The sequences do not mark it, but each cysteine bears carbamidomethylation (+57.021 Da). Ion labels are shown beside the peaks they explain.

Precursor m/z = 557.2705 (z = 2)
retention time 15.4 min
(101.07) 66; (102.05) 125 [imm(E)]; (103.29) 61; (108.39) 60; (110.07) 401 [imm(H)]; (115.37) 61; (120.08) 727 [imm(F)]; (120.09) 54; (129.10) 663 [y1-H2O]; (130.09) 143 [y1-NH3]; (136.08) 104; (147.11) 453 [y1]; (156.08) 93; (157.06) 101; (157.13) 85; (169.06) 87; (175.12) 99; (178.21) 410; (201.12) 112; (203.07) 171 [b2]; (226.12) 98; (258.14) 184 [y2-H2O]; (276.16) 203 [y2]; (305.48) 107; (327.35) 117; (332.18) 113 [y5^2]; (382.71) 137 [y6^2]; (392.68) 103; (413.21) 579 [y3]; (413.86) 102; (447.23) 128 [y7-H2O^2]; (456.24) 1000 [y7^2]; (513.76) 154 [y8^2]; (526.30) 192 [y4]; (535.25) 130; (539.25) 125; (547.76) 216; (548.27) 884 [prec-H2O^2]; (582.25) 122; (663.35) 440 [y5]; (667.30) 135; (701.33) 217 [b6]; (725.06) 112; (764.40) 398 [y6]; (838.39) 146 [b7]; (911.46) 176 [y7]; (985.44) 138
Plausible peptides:
#1 SDFTHLHEK, 99%
Modified residues: none | Formula: C49H72N14O16 | Mass error: +1.2 ppm | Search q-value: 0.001 | Termini: one end was not made by the enzyme | Order not fixed by the main ion series: none

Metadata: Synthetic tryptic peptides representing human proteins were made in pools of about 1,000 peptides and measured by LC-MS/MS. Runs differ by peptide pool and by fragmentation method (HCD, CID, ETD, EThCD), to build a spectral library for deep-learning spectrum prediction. Recorded for this sample: run type: standard; material: synthetic tryptic peptide pool. Run on Orbitrap Fusion ETD, fragmented with HCD. The peptides are synthetic standards.